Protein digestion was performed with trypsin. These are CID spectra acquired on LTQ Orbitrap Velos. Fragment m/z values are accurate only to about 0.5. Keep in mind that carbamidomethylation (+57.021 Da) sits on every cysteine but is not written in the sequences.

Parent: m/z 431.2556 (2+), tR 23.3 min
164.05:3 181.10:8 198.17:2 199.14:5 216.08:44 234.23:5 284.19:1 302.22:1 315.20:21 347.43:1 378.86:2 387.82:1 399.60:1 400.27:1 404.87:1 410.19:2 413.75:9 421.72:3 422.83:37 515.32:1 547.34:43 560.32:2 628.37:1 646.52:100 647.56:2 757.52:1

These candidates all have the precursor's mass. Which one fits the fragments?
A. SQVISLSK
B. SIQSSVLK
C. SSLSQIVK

It's A: SQVISLSK. Ion matches (b and y): 9 for A, 1 for B and 1 for C.

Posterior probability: 99%
Ions assigned: 234.23 (y2), 547.34 (y5), 646.52 (y6), 216.08 (b2), 315.20 (b3), 515.32 (b5), 198.17 (b2-H2O), 199.14 (b2-NH3), 410.19 (b4-H2O), 647.56 (y6 13C)